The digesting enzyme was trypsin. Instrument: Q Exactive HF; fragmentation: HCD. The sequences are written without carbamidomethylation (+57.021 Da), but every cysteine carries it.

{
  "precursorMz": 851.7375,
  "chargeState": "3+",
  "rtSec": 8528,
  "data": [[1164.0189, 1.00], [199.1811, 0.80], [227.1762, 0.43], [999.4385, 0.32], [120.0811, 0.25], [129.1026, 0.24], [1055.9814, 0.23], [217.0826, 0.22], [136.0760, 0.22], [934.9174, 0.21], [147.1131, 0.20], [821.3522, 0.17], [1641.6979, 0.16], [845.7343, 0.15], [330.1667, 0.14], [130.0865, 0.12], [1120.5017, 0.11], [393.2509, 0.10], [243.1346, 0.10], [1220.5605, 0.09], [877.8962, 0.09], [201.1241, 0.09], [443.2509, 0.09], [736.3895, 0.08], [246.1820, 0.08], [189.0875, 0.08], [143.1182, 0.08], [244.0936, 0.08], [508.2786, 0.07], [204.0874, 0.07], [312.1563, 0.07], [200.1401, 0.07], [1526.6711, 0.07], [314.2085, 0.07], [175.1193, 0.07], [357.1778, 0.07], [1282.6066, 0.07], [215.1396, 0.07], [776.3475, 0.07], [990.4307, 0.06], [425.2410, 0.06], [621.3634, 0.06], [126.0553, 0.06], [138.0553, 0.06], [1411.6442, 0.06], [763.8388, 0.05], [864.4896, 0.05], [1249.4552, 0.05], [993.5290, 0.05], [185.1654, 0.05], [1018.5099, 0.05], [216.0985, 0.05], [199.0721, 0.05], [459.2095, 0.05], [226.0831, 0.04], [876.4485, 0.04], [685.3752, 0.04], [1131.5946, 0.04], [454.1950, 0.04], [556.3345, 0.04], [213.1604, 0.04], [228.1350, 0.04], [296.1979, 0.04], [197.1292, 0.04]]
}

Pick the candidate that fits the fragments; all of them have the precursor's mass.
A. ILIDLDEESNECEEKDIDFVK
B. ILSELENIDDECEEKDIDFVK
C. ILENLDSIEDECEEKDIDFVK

(B)
b and y ions matched: 14 for A, 27 for B and 16 for C.

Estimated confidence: 99%
Peak annotations: 147.1131 [y1] | 246.1820 [y2] | 393.2509 [y3] | 197.1292 [y3²⁺] | 508.2786 [y4] | 621.3634 [y5] | 736.3895 [y6] | 864.4896 [y7] | 993.5290 [y8] | 1282.6066 [y10] | 1411.6442 [y11] | 1526.6711 [y12] | 763.8388 [y12²⁺] | 1641.6979 [y13] | 821.3522 [y13²⁺] | 877.8962 [y14²⁺] | 934.9174 [y15²⁺] | 999.4385 [y16²⁺] | 1055.9814 [y17²⁺] | 1120.5017 [y18²⁺] | 1164.0189 [y19²⁺] | 776.3475 [y19³⁺] | 1220.5605 [y20²⁺] | 227.1762 [b2] | 314.2085 [b3] | 443.2509 [b4] | 556.3345 [b5] | 685.3752 [b6] | 129.1026 [y1-H2O] | 130.0865 [y1-NH3] | 990.4307 [y16-H2O²⁺] | 296.1979 [b3-H2O] | 425.2410 [b4-H2O] | 199.1811 [a2] | 845.7343 [precursor-H2O³⁺] | 189.0875 [internal-SE-CO] | 199.0721 [internal-SE-H2O] | 200.1401 [internal-NI-CO] | 201.1241 [internal-LS] | 215.1396 [internal-EL-CO] | 216.0985 [internal-EN-CO] | 217.0826 [internal-SE] | 226.0831 [internal-EN-H2O] | 228.1350 [internal-NI] | 243.1346 [internal-EL] | 244.0936 [internal-EN] | 312.1563 [internal-LSE-H2O] | 330.1667 [internal-LSE] | 357.1778 [internal-LEN] | 459.2095 [internal-SELE] | 120.0811 [Imm-F]